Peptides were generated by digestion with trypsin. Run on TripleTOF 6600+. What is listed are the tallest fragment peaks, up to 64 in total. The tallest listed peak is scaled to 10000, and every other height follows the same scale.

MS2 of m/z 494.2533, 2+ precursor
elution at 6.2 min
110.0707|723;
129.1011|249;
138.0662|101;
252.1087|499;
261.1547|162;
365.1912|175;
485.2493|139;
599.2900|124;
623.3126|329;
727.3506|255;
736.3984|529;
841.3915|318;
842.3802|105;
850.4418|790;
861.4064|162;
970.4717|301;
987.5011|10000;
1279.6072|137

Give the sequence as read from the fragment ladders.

Since the precursor at m/z 494.2533 has charge 2+, its neutral mass is 986.492 Da.

Beginning at water plus a proton (19.018), read the y ions from the C-terminus:
y2 261.1547: +242.1369 = a gap (could be E + L/I, or K + N, in either order)
y? 623.3126: +362.1579 = residues left unassigned
y? 736.3984: +113.0858 = L/I
y? 850.4418: +114.0434 = N
What remains between the final y ion and the whole peptide (MH+)? 137.06 = H

The b ladder begins at 1.007 (a proton) and is read from the N-terminus:
b2 252.1087: +251.1014 = a gap (could be H + N, in either order)
b3 365.1912: +113.0825 = L/I
b5 599.2900: +234.0988 = a gap (could be A + Y, or F + S, or H + P, in either order)
b6 727.3506: +128.0606 = Q
b7 841.3915: +114.0409 = N
From the end of the b ladder to the whole peptide (MH+, less water): 128.10 = K

Reading, N- to C-terminus: HNL<234.0988>QNK (unresolved stretches are given as masses). Mass does not tell L from I, so L stands for either.

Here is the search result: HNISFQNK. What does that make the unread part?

SF accounts for the 234.0988 gap (calc. 234.100).
The whole peptide comes to 986.493 Da, against 986.492 measured.

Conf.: 0.99
Explained peaks:
261.1547 y2 +NK
623.3126 y5 +SFQ
736.3984 y6 +I
850.4418 y7 +N
252.1087 b2 +HN
365.1912 b3 +I
599.2900 b5 +SF
727.3506 b6 +Q
841.3915 b7 +N
129.1011 y1-H2O
485.2493 precursor-H2O 2+
987.5011 precursor
110.0707 Imm-H